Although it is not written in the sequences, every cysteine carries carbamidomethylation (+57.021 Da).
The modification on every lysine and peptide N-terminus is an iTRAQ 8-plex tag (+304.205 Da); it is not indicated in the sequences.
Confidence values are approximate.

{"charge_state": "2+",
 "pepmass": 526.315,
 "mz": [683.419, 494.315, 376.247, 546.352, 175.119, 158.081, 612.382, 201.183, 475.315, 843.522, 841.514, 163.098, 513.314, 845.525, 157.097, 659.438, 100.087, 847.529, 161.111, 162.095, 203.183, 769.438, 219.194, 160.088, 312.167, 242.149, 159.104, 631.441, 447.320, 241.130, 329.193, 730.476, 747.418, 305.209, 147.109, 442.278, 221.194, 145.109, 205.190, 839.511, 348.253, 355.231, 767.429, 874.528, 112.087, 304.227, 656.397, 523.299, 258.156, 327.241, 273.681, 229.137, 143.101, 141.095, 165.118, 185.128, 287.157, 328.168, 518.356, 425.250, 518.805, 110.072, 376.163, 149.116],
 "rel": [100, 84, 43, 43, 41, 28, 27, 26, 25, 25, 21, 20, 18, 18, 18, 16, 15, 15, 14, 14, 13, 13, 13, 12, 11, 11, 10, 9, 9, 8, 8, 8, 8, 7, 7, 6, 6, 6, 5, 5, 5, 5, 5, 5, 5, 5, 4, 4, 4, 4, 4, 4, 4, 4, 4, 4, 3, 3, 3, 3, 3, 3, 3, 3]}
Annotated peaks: 112.087 immonium R-NH3, 175.119 y1, 258.156 y2-CH4SO, 305.209 whole tag, 329.193 y3-CH4SO, 348.253 a1, 355.231 int VAIA, 376.163 y3-NH3, 376.247 b1, 442.278 y4-CH4SO, 447.320 a2, 475.315 b2, 494.315 precursor-CH4SO²⁺, 513.314 y5-CH4SO, 518.356 a3, 546.352 b3, 612.382 y6-CH4SO, 631.441 a4, 659.438 b4, 730.476 b5
Proposed sequence: AVAIAM(ox)R (firm, 98%)
Modified residues: oxidation on M6 | Formula: C38[13C]7H82N13[15N]O12S | Share of listed intensity explained: 42% | Bond coverage: 6 of 6 | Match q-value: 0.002 | Source protein: MCM C-terminal AAA(+) ATPase domain-containing protein (PTTT1_LOCUS44599, A0A8J9SE90) | Residues: 23-29 | Protein's organism: Phaeodactylum tricornutum | Measured neutral mass: 1050.615 Da | Residues the ladder does not order: none

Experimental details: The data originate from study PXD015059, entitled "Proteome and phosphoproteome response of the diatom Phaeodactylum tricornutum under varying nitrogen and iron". The biological material was derived from Phaeodactylum tricornutum. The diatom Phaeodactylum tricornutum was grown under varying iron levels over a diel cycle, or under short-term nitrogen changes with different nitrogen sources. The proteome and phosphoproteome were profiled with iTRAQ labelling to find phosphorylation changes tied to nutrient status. Protease used: trypsin. Run on LTQ Orbitrap Velos.